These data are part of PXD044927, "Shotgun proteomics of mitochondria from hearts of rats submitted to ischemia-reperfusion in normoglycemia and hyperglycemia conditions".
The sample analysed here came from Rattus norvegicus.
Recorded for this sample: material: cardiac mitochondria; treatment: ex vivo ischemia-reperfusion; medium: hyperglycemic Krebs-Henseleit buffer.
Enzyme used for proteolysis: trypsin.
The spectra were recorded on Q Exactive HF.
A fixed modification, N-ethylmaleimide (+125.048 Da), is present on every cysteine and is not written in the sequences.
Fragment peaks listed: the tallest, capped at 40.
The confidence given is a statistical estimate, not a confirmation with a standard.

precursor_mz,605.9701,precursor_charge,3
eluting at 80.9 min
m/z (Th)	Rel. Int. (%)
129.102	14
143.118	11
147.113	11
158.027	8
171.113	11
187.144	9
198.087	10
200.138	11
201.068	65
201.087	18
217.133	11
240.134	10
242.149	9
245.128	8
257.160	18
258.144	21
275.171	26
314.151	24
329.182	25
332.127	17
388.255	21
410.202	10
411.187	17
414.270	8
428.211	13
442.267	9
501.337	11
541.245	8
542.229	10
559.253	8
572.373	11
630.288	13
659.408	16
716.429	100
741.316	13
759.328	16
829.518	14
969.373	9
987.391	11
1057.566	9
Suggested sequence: QVAEMAECIGSALIQK
ID confidence: very strong, 99%
Mods: only the fixed ones | Measured neutral mass: 1814.888 Da
Interpreted peaks: 129.102 -> y1-H2O, 143.118 -> internal VA-CO, 147.113 -> y1, 171.113 -> internal VA, 200.138 -> a2, 201.087 -> internal AE, 242.149 -> internal IQ, 257.160 -> y2-H2O, 258.144 -> y2-NH3, 275.171 -> y2, 329.182 -> internal IGSA, 332.127 -> internal AEM, 388.255 -> y3, 410.202 -> b4-H2O, 411.187 -> b4-NH3, 428.211 -> b4, 501.337 -> y4, 541.245 -> b5-H2O, 542.229 -> b5-NH3, 559.253 -> b5, 572.373 -> y5, 630.288 -> b6, 659.408 -> y6, 716.429 -> y7, 741.316 -> b7-H2O, 759.328 -> b7, 829.518 -> y8, 969.373 -> b8-H2O, 987.391 -> b8, 1057.566 -> y9